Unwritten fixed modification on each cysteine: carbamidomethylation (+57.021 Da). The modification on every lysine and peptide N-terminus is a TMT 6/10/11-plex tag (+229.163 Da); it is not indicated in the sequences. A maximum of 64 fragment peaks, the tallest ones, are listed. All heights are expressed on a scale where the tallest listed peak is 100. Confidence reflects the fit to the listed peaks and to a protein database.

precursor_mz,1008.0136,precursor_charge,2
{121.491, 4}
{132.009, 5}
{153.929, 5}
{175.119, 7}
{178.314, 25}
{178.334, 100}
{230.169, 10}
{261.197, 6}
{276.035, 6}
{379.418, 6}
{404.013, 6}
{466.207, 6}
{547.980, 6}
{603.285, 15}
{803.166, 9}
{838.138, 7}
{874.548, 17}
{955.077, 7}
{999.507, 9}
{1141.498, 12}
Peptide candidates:
1) TKADFFEDENGQR, probability 90%
Modified residues: only the fixed ones
Explained intensity: 26%
Cleavages seen: 3 of 12
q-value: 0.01
Protein: Fatty acid CoA ligase Acsl3 (ACSL3, O95573)
Residues: 546-558
Precursor neutral mass: 2014.013 Da
Annotated peaks: 874.548: b4, 603.285: y5, 1141.498: y9, 230.169: tag ion, 999.507: parent-NH3²⁺, 175.119: y1

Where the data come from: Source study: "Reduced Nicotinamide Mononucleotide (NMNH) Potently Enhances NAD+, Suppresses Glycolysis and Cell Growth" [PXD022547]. Sample organism: Homo sapiens. Experimental condition: material: cultured cells. Digestion of the proteins employed trypsin. Spectra from Orbitrap Fusion Lumos, fragmentation method HCD.